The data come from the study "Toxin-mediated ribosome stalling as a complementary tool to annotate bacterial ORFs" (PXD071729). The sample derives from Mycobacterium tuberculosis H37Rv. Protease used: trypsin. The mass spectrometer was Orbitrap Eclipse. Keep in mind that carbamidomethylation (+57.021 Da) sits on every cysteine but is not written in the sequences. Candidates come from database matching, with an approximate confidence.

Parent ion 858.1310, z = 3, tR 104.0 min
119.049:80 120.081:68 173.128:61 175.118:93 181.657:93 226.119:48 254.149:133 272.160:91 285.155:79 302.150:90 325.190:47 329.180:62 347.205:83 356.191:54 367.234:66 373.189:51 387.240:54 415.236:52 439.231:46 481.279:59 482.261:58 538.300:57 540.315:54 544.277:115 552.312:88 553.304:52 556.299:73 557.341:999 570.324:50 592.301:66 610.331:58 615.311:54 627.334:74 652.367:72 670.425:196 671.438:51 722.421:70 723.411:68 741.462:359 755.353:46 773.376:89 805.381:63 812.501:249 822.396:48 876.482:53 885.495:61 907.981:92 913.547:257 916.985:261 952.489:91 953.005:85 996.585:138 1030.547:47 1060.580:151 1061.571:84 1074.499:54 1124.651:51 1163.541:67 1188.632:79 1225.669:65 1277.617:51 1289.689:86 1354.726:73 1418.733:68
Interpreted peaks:
y1 +R	175.118
y3 +AT	347.205
y5 +PL	557.341
y6 +I	670.425
y7 +A	741.462
y8 +A	812.501
y9 +T	913.547
y10 +M[+15.9949]	1060.580
y11 +Q	1188.632
y12 +T	1289.689
y13 +E	1418.733
y17++	916.985
b3 +GIT	272.160
b6 +INA	570.324
y5-NH3	540.315
y10-CH4SO	996.585
y13-CH4SO	1354.726
y17-H2O++	907.981
b3-H2O	254.149
b4-H2O	367.234
b5-H2O	481.279
b5-NH3	482.261
b6-H2O	552.312
b6-NH3	553.304
b7-NH3	652.367
b8-H2O	722.421
b8-NH3	723.411
int APG	226.119
int NAV	285.155
int PGF	302.150
int TIN	329.180
int NAVA	356.191
int APGF	373.189
int PGFI	415.236
int PGFIE	544.277
F immonium	120.081
Candidate peptides:
- GITINAVAPGFIETQM[+15.9949]TAAIPLATR, confident
PTMs: oxidation on M16
Elemental formula: C114H190N30O35S
Theoretical neutral mass: 2571.3731 Da
Explained intensity: 72%
Cleavages seen: 14 of 24
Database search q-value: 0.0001
Source protein: 3-oxoacyl-[acyl-carrier-protein] reductase [NADH] (fabG4, I6Y778)
Residues: 382-406